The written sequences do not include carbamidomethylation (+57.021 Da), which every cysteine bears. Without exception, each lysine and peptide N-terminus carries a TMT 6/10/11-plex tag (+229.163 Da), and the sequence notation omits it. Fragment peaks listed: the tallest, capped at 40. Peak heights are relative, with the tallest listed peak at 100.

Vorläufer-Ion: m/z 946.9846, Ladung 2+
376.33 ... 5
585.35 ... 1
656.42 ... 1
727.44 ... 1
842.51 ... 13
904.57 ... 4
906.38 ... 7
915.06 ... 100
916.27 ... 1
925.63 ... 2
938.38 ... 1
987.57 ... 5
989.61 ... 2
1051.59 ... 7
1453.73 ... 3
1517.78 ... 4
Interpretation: LQNAADM[+15.9949]PANMDK
Certainty: 98%
Backbone bonds with an ion: 6 of 12
Neutral mass: 1891.955 Da
Order not shown by the fragments: L1-N3, P8-D12
Assigned peaks: 842.51 [b6] | 1051.59 [y7] | 376.33 [y1] | 1517.78 [b12] | 904.57 [y6] | 989.61 [b7] | 727.44 [b5] | 656.42 [b4] | 585.35 [b3]

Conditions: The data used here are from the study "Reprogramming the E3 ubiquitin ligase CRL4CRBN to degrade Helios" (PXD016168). The sample originates from Homo sapiens. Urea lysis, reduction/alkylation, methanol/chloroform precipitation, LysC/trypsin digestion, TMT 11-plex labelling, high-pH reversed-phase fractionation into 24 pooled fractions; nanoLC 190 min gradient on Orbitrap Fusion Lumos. The sample: run type: fraction series; strain: Jurkat; material: cells; health: T-cell acute lymphoblastic leukemia cell line; time: 4 hours; tmt channels: vehicle (DMSO) x3, ALV1 1 µM, ALV2 1 µM; fraction: 16. Proteins were cut into peptides with trypsin. Spectra were recorded on Orbitrap Fusion Lumos using CID fragmentation. Fragments were measured at unit resolution, so match them within 0.5 m/z.